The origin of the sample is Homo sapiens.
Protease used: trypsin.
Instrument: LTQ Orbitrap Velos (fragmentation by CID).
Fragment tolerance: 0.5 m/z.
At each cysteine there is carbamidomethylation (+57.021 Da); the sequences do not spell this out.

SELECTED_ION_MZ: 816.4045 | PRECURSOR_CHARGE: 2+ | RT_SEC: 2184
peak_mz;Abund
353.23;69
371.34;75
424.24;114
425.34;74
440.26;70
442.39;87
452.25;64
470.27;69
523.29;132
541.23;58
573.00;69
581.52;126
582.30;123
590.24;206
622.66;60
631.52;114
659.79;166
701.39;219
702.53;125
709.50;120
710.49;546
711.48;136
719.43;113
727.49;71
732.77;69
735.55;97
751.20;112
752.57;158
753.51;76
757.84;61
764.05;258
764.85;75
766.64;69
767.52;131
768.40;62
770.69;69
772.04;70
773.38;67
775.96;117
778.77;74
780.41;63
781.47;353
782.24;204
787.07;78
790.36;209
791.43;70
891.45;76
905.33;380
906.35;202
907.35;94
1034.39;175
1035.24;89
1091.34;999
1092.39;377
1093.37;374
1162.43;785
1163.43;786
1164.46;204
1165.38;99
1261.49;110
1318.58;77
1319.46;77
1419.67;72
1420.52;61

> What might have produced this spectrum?
VLTGVAGEDAECHAAK(+4.03)
Estimated probability: 0.99

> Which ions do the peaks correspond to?
y10 = 1091.34 | y11 = 1162.43 | y14(2+) = 710.49 | y8 = 905.33 | y10 13C = 1092.39 | y14-18(2+) or y6-18 = 701.39 | y7 = 790.36 | y5 = 590.24 | y8 13C = 906.35 | y9 = 1034.39 | y13(2+) = 659.79 | b6-18 = 523.29 | y12(2+) = 631.52 | y6 = 719.43 | y12 = 1261.49 | y9 13C = 1035.24 | y13 = 1318.58 | y13 13C = 1319.46 | b4 = 371.34 | y14 = 1419.67 | b8 = 727.49 | y7 13C = 791.43 | b4-18 = 353.23 | b5 = 470.27 | y7-17 = 773.38 | b5-18 = 452.25 | y14 13C = 1420.52 | y15-18(2+) = 757.84 | b6 = 541.23

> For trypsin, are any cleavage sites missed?
There are none.

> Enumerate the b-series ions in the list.
b4, b5, b6 and b8.

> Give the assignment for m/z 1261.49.
m/z 1261.49, ion y12, the last 12 residues (VAGEDAECHAAK), charge 1+.

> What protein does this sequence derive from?
Importin-7 (IPO7, O95373), residues 725 to 740.